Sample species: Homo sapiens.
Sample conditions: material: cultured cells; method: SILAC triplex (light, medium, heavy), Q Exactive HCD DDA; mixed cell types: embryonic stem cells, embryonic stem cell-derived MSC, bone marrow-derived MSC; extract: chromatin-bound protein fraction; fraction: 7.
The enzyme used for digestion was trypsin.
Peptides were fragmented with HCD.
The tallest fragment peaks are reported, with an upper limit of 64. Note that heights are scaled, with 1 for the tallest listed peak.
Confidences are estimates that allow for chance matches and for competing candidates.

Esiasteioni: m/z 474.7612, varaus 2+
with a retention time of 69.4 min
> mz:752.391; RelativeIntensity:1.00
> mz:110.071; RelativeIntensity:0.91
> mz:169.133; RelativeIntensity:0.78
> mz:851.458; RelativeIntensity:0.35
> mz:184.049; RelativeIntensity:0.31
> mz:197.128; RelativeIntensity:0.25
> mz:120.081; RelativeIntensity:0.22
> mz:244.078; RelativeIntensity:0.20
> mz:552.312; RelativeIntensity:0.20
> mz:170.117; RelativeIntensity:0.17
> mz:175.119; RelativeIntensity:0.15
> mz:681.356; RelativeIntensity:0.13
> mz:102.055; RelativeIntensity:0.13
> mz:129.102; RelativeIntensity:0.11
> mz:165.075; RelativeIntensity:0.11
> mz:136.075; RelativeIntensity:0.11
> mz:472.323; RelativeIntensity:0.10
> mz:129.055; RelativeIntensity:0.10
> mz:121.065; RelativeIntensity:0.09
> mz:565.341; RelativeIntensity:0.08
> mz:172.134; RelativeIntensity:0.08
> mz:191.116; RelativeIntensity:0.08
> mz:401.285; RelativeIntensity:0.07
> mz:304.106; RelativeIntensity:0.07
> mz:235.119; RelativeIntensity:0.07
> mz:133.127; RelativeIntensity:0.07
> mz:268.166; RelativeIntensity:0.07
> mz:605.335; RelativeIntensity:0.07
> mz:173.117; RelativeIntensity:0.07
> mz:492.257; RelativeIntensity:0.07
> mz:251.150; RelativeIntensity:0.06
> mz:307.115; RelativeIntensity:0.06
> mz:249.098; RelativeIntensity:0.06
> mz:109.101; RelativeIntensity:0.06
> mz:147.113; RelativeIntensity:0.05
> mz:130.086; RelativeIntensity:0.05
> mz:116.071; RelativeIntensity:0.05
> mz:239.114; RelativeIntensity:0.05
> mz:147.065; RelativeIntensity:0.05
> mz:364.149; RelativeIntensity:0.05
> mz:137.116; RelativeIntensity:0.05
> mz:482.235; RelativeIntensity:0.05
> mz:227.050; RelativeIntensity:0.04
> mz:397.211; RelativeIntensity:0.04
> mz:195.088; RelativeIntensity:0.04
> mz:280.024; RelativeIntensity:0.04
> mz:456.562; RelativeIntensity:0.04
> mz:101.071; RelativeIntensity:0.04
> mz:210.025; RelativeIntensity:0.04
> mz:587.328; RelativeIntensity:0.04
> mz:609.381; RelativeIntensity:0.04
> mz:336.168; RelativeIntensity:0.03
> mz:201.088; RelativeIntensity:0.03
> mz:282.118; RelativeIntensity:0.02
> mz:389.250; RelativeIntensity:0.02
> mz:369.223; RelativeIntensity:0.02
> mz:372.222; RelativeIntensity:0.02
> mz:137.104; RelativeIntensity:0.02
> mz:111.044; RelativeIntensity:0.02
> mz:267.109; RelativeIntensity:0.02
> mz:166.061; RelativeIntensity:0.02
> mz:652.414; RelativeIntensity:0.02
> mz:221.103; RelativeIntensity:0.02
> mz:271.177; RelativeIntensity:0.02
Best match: PVAEYLTR - near certain
Modifications: none; Molecular formula: C43H69N11O13; Calculated monoisotopic mass: 947.5076 Da; Matched intensity: 44%; Bonds covered: 6 of 7; Protein: Transcription factor AP-2 gamma (TFAP2C, Q92754); Organism: Homo sapiens; Precursor neutral mass: 947.508 Da; Order not shown by the fragments: L6-T7
Ion assignments: y1 175.119, y3 389.250, y4 552.312, y5 681.356, y6 752.391, y7 851.458, b2 197.128, b3 268.166, b4 397.211, y3-NH3 372.222, a2 169.133, internal-AE 201.088, internal-AEY 364.149, imm E 102.055, imm Y 136.075